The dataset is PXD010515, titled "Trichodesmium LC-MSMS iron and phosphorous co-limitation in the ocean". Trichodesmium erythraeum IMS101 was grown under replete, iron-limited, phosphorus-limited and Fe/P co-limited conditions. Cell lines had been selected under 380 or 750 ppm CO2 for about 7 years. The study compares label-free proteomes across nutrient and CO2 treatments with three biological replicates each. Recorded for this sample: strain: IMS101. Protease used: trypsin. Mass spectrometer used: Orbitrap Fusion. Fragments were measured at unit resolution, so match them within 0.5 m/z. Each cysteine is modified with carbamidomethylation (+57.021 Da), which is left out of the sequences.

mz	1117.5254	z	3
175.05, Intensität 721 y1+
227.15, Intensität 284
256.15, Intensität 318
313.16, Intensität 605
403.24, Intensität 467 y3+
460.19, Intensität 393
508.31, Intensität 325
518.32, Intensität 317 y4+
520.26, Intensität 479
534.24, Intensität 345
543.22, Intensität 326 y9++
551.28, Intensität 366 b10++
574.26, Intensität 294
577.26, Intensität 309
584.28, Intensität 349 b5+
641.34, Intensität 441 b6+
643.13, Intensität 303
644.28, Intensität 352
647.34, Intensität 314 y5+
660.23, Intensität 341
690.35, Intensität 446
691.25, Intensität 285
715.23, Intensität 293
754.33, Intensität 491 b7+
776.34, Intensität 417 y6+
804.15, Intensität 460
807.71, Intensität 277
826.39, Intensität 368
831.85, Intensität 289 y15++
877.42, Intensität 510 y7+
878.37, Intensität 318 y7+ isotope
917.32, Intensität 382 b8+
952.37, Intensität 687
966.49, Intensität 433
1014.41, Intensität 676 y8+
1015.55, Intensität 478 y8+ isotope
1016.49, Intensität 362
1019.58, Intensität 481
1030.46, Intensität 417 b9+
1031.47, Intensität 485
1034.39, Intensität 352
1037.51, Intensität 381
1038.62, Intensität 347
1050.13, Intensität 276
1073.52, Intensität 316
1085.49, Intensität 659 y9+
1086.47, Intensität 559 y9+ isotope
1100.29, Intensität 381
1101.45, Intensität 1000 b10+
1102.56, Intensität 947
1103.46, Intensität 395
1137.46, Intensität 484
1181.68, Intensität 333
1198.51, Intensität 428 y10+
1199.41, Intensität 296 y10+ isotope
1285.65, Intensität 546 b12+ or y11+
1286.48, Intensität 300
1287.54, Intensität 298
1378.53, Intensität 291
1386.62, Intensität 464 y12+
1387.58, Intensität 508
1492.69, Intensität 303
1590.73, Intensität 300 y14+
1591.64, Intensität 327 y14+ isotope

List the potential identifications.
* GM[Oxidation]LEHGIYLAPSQFEAGFTSLAHTEEDIDR | confident, 99%